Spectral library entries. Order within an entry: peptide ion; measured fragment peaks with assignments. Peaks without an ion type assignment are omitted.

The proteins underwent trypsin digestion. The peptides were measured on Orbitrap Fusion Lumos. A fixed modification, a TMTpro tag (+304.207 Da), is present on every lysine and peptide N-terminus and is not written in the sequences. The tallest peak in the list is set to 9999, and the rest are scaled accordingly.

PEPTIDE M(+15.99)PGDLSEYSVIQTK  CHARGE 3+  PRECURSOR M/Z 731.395
m_z:136.076 relInt:2509 assignment:imm(Y)
m_z:242.149 relInt:988 assignment:internal IQ
m_z:270.108 relInt:1981 assignment:internal PGD
m_z:383.191 relInt:1213 assignment:internal PGDL
m_z:388.253 relInt:2215 assignment:y4-H2O++
m_z:451.319 relInt:9999 assignment:y1
m_z:452.254 relInt:9089 assignment:b1
m_z:552.368 relInt:9921 assignment:y2
m_z:657.356 relInt:1465 assignment:b4-CH4SO
m_z:662.414 relInt:2715 assignment:y3-H2O
m_z:663.402 relInt:2411 assignment:y3-NH3
m_z:680.429 relInt:4811 assignment:y3
m_z:721.353 relInt:8187 assignment:b4
m_z:793.513 relInt:3228 assignment:y4
m_z:834.441 relInt:4982 assignment:b5
m_z:857.470 relInt:1151 assignment:b6-CH4SO
m_z:903.452 relInt:1912 assignment:b6-H2O
m_z:921.467 relInt:3146 assignment:b6
m_z:1050.509 relInt:5870 assignment:b7
m_z:1282.597 relInt:3157 assignment:b9-H2O
Confidence in the match: confident, 99%

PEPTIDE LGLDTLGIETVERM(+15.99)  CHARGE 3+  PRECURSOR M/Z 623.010
m_z:305.214 relInt:3493 assignment:tag ion
m_z:418.298 relInt:4833 assignment:b1
m_z:475.316 relInt:3391 assignment:b2
m_z:651.309 relInt:3299 assignment:y5
m_z:703.432 relInt:5115 assignment:b4
m_z:716.355 relInt:2784 assignment:y13-H2O++
m_z:776.488 relInt:9999 assignment:a5
m_z:780.356 relInt:4794 assignment:y6
m_z:786.468 relInt:2775 assignment:b5-H2O
m_z:804.480 relInt:8578 assignment:b5
m_z:886.462 relInt:3825 assignment:y8-CH4SO
m_z:974.587 relInt:4622 assignment:b7
Confidence in the match: confident, 99%

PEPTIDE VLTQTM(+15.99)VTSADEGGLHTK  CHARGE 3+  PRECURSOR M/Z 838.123
m_z:305.213 relInt:3023 assignment:tag ion
m_z:336.212 relInt:1729 assignment:y3-H2O++
m_z:345.216 relInt:5073 assignment:y3++
m_z:404.281 relInt:3245 assignment:b1
m_z:451.320 relInt:9992 assignment:y1
m_z:458.777 relInt:2070 assignment:y6++
m_z:514.294 relInt:2300 assignment:y7-H2O++
m_z:517.365 relInt:4056 assignment:b2
m_z:523.299 relInt:2707 assignment:y7++
m_z:552.366 relInt:9999 assignment:y2
m_z:618.412 relInt:3237 assignment:b3
m_z:689.424 relInt:3775 assignment:y3
m_z:746.472 relInt:2630 assignment:b4
m_z:816.788 relInt:4007 assignment:parent-CH4SO+++
m_z:817.124 relInt:8820 assignment:parent-CH4SO+++ M+1
m_z:832.448 relInt:2742 assignment:parent-NH3+++
m_z:847.522 relInt:2403 assignment:b5
m_z:916.550 relInt:2186 assignment:y6
m_z:994.558 relInt:1546 assignment:b6
m_z:1029.622 relInt:1321 assignment:b7-CH4SO
m_z:1160.619 relInt:2165 assignment:y8
m_z:1318.698 relInt:1931 assignment:y10
m_z:1419.748 relInt:2051 assignment:y11
m_z:1518.791 relInt:5435 assignment:y12
Confidence in the match: confident, 99%